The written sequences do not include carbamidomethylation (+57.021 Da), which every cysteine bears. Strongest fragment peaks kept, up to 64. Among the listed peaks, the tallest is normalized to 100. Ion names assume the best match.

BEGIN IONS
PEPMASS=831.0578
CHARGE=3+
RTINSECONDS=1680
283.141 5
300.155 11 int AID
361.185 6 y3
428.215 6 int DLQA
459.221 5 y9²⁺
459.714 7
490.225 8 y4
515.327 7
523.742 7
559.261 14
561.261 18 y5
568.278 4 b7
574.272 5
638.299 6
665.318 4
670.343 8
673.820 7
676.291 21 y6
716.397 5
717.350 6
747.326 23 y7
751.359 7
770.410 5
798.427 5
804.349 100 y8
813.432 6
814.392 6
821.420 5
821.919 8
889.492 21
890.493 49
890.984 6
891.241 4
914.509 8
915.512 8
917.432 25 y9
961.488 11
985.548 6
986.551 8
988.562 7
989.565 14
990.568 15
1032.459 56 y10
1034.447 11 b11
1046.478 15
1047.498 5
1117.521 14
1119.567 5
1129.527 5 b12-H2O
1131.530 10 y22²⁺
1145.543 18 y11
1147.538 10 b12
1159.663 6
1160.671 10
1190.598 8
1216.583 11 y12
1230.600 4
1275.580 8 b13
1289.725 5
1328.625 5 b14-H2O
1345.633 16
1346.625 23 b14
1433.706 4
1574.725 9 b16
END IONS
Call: GATPPGSTYSDLQAIDIGADAEEGR
Confidence: 99%
Next best: none close
Chemical formula: C104H163N29O42
Calculated mass: 2490.1510 Da
Share of listed intensity explained: 51%
Protein: Cytochrome c oxidase, subunit IV (MXAN_6089, Q1CZE9)
Location: 107-131
Protein's organism: Myxococcus xanthus
Observed mass: 2490.152 Da
Residues whose order the peaks leave open: G1-T3, P4-S7, T8-D11, E23-R25

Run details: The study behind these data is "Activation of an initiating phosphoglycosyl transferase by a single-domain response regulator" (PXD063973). The material is from Myxococcus xanthus DK 1622. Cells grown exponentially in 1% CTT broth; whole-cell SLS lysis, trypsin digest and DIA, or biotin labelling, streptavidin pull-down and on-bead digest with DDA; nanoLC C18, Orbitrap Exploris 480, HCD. The sample: strain: DK1622 background; material: cells. The digestion used trypsin. Spectra were acquired by HCD fragmentation; the instrument was Orbitrap Exploris 480.